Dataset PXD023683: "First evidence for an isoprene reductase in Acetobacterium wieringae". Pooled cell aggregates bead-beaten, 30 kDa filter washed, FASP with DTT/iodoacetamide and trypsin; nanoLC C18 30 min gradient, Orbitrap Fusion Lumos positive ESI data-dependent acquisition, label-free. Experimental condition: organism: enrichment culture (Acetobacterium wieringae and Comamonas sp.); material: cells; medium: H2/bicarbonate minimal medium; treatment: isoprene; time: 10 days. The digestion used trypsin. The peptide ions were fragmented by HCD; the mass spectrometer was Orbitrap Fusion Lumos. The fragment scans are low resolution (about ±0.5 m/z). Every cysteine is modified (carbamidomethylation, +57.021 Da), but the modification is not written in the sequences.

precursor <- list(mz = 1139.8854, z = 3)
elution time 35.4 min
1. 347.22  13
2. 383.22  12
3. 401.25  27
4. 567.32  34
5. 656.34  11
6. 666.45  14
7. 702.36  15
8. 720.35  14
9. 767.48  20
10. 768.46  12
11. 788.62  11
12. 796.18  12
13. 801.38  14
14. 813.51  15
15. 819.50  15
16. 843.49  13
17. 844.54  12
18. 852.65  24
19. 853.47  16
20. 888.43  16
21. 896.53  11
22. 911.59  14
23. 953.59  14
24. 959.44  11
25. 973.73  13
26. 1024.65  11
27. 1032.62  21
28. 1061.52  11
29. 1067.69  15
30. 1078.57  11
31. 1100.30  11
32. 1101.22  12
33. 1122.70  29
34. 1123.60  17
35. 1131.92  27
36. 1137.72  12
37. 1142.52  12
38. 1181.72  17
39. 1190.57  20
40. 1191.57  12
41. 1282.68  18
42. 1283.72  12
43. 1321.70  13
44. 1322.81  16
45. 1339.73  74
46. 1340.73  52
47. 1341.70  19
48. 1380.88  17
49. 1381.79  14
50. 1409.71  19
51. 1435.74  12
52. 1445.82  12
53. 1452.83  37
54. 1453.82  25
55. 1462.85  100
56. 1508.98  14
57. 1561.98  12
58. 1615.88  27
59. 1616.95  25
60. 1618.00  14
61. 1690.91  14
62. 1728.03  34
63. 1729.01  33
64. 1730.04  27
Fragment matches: y13+ at 1339.73 | y13+ isotope at 1340.73 | y14+ at 1452.83 | y5+ at 567.32 | b4+ at 401.25 | y15+ at 1615.88 | y15+ isotope at 1616.95 | y14+ isotope at 1453.82 | b15++ at 852.65 | y7+ at 767.48 | b13-H2O+ at 1409.71 | y12+ at 1282.68 | y11+ or y21++ at 1181.72 | b8-H2O+ at 813.51 | b7+ at 702.36 | y10+ at 1067.69 | y6+ at 666.45 | y9+ at 953.59 | y13-H2O+ at 1321.70 | y3+ at 347.22 | b15-H2O++ at 843.49 | y12+ isotope at 1283.72 | y14-NH3+ at 1435.74 | b4-H2O+ at 383.22 | y7+ isotope at 768.46 | b27-H2O++ at 1445.82 | b9+ at 959.44 | y8+ at 896.53 | y29+++ at 1078.57
Proposed peptide: IASEIGMEKPEELM(ox)EVYIGTNNGETVGYTVK, 95%
PTMs: oxidation on M14; Chemical formula: C148H237N35O53S2; Theoretical neutral mass: 3416.6367 Da; Intensity explained: 48%; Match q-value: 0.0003; Order not shown by the fragments: I1-A2, S3-E4, I5-M7, E8-K9, P10-E15, T20-N21, G27-Y28, T29-K31